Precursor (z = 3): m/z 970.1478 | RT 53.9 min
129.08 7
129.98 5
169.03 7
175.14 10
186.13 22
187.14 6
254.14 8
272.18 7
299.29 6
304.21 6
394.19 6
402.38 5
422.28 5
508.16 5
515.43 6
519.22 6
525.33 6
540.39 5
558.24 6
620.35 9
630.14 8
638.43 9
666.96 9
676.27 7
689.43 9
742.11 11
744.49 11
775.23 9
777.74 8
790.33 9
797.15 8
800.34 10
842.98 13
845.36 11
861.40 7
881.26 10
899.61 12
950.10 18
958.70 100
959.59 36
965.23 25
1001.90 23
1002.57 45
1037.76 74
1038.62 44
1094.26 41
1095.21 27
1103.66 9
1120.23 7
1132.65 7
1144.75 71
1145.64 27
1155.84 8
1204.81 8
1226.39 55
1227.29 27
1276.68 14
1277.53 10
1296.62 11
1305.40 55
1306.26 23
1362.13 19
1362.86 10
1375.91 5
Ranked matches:
#1 GQLGTYTIASPPERSPSGSAFGSQENLR picked at isotope +1 (high, 99%)
Mods: none; Molecular formula: C124H195N37O44; Calculated mass: 2906.4159 Da; Intensity explained: 48%; Cleavages seen: 12 of 27; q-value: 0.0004; Species: Homo sapiens; Observed mass: 2907.422 Da (M+1 peak); Order not fixed by the main ion series: G1-Q2, R14-L27
Fragment annotation: 169.03 = b2-NH3; 175.14 = y1; 186.13 = b2; 299.29 = b3; 620.35 = b6; 797.15 = y15++; 861.40 = y16++; 958.70 = y18++; 1001.90 = y19++; 1037.76 = y20++; 1094.26 = y21++; 1144.75 = y22++; 1226.39 = y23++; 1276.68 = y24++; 1296.62 = y25-NH3++ or y25-H2O++; 1305.40 = y25++; 1362.13 = y26++

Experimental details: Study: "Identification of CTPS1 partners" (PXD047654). organism=Homo sapiens. Sample conditions: strain: HEK293T; material: cells; extract: GFP-Trap immunoprecipitate, on-bead tryptic digest. Digestion: trypsin. Instrument and fragmentation method: Orbitrap Fusion, HCD. Low-resolution MS/MS; allow 0.5 m/z on fragment masses.